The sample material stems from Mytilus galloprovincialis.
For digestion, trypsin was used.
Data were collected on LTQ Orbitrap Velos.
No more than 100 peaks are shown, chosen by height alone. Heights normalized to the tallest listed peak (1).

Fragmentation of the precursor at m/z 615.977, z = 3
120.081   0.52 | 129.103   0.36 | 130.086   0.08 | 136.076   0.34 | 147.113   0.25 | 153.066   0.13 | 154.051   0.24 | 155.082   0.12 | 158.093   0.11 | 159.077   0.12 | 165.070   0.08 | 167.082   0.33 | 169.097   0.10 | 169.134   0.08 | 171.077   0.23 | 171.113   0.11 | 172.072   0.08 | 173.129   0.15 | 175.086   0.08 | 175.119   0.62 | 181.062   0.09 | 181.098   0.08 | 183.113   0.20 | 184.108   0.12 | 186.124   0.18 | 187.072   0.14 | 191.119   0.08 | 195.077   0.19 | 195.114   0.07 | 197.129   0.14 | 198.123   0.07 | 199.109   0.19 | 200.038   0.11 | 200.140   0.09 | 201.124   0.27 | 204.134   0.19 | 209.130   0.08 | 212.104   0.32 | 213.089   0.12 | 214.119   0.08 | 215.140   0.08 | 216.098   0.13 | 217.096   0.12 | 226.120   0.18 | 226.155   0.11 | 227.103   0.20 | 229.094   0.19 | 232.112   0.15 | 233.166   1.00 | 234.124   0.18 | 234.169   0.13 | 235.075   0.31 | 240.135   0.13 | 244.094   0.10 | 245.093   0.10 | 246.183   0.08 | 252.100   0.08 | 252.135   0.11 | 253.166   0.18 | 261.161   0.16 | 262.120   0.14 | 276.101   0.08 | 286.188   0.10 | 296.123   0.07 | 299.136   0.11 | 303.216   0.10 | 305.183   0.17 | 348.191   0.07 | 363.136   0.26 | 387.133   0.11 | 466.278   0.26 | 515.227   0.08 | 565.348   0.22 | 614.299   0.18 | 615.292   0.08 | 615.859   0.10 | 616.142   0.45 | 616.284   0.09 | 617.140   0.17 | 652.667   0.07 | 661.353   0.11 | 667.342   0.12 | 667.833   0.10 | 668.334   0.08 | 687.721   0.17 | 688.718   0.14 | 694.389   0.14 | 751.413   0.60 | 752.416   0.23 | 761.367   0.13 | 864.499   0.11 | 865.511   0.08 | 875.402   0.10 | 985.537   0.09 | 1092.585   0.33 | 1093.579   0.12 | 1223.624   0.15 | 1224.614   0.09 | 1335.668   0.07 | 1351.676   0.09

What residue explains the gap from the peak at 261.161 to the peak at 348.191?
They sit 87.030 apart, and that matches serine (S) (residue mass 87.032).

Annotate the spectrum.
- immonium F, 120.081
- immonium Y, 136.076
- y1-17, 158.093
- y1, 175.119
- internal-GGN, 229.094
- a2, 233.166
- a2 13C, 234.169
- b2, 261.161
- y2-17, 286.188
- y2, 303.216
- b3, 348.191
- internal-SM[Oxidation]Q, 363.136
- y3, 466.278
- y4, 565.348
- y12-18(2+), 667.342
- y12-17(2+), 667.833
- y12-17(2+) 13C, 668.334
- y5, 694.389
- y6, 751.413
- y6 13C, 752.416
- y7, 864.499
- y10, 1092.585
- y10 13C, 1093.579
- y11, 1223.624
- y12, 1351.676

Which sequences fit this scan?
FISM[Oxidation]QMGGNLGEVYKR
Estimated confidence: confident

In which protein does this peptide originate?
Arginine kinase (MGAL_10B039074, A0A8B6G3L2), residues 246 to 261.

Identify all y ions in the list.
y1, y2, y3, y4, y5, y6, y7, y10, y11 and y12.

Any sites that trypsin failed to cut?
Missed sites: 1, after K15.

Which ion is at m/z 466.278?
At m/z 466.278: y3, corresponding to the last 3 residues (YKR), charge 1+.